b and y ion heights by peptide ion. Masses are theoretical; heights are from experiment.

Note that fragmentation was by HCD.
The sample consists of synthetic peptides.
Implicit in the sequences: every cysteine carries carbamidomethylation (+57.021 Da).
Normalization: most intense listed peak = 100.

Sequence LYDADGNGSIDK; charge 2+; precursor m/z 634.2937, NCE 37
147.113	62	y1
277.155	10	b2
375.224	30	y3
392.182	9	b3
462.256	33	y4
519.277	35	y5
633.320	8	y6
690.342	64	y7
805.369	79	y8
876.406	47	y9
991.433	100	y10
1154.496	8	y11

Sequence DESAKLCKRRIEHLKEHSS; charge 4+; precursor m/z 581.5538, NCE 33
106.050	6	y1
193.082	13	y2
245.077	28	b2
330.141	5	y3
332.109	5	b3
496.265	5	b12³⁺
541.951	2	b13³⁺
587.278	3	y5
598.325	6	y14³⁺
622.344	3	b15³⁺
641.023	14	y15³⁺
664.702	30	y16³⁺
665.358	20	b16³⁺
693.713	100	y17³⁺
696.379	3	y11²⁺
711.044	26	b17³⁺
736.727	5	y18³⁺
740.055	5	b18³⁺
837.421	2	y7

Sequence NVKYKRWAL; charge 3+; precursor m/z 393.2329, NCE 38
132.102	38	y1
203.139	7	y2
214.119	4	b2
395.240	3	b6²⁺
418.742	7	y6²⁺
482.790	22	y7²⁺
545.319	21	y4
673.414	83	y5
836.478	100	y6
964.573	13	y7
975.552	4	b7

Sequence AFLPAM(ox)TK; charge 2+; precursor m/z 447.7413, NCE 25
147.113	1	y1
219.113	61	b2
248.160	2	y2
282.147	15	y5²⁺
332.197	11	b3
338.689	17	y6²⁺
395.196	2	y3
466.233	3	y4
500.287	2	b5
563.286	100	y5
676.370	28	y6
823.438	1	y7

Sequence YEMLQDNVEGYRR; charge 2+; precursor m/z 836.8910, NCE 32
175.119	38	y1
293.113	75	b2
331.220	1	y2
424.154	44	b3
447.233	100	y7²⁺
504.746	6	y8²⁺
537.238	11	b4
551.305	31	y4
568.776	6	y9²⁺
625.318	11	y10²⁺
665.296	6	b5
680.347	5	y5
690.838	82	y11²⁺
755.359	7	y12²⁺
779.416	4	y6
780.323	15	b6
893.459	49	y7
993.435	2	b8
1008.486	9	y8
1122.477	3	b9
1136.544	8	y9
1249.628	2	y10
1498.663	8	b12

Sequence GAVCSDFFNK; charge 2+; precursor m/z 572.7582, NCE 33
129.066	14	b2
147.113	14	y1
228.134	20	b3
261.156	45	y2
388.165	2	b4
408.224	35	y3
459.195	15	y7²⁺
508.729	4	y8²⁺
555.293	35	y4
670.320	20	y5
757.352	75	y6
917.382	100	y7
1016.451	12	y8